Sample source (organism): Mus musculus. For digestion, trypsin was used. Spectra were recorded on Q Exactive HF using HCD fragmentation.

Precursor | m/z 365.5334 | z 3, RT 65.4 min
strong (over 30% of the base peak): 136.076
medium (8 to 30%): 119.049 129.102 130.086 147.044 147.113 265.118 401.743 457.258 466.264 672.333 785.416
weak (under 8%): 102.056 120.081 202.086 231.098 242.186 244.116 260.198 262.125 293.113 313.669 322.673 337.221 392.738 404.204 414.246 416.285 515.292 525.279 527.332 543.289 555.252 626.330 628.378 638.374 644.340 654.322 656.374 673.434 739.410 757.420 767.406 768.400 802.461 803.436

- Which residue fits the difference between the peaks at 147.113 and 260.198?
  The two peaks differ by 113.085; this matches leucine or isoleucine (L/I), residue mass 113.084.

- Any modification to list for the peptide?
  No.

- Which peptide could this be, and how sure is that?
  {"YEETRGVLK": "99%"}

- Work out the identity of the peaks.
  {"102.056": "immonium E", "129.102": "y1-H2O", "130.086": "y1-NH3", "136.076": "immonium Y", "147.113": "y1", "231.098": "int. ET", "242.186": "y2-H2O", "260.198": "y2", "265.118": "a2", "293.113": "b2", "337.221": "y6++", "392.738": "y7-H2O++", "401.743": "y7++", "414.246": "int. TRGV", "416.285": "y4", "457.258": "y8-H2O++", "466.264": "y8++", "673.434": "y6"}